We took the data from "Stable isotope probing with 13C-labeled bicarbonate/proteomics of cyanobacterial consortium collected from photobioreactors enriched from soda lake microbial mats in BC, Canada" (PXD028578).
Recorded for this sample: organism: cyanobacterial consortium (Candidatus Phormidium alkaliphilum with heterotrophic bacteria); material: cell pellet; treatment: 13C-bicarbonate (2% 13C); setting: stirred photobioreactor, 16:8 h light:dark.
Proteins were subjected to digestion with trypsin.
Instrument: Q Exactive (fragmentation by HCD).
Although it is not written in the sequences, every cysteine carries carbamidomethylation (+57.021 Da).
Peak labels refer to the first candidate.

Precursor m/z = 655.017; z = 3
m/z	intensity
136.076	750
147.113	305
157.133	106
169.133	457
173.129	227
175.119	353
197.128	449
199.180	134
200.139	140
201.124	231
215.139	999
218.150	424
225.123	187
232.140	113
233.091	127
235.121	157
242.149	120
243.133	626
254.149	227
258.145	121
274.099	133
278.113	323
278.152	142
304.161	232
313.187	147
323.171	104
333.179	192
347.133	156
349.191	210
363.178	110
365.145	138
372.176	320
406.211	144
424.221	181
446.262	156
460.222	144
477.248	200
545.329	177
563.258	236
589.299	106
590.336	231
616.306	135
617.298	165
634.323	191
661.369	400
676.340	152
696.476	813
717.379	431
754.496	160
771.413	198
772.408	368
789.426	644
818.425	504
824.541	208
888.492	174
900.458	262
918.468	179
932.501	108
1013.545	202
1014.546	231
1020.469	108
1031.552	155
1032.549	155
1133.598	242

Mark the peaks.
* 147.113 = y1 +K
* 278.152 = y2 +M
* 349.191 = y3 +A
* 477.248 = y4 +Q
* 590.336 = y5 +I
* 661.369 = y6 +A
* 789.426 = y7 +Q
* 888.492 = y8 +V
* 1133.598 = y11 +GST
* 278.113 = b2 +YN
* 365.145 = b3 +S
* 634.323 = b6 +LGV
* 772.408 = y7-NH3
* 347.133 = b3-H2O
* 460.222 = b4-H2O
* 616.306 = b6-H2O
* 617.298 = b6-NH3
* 254.149 = internal GVP
* 258.145 = internal SLG
* 313.187 = internal QAI
* 136.076 = imm. Y

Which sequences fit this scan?
YNSLGVPVGSTVQAIQAMK
Match confidence: confident, 99%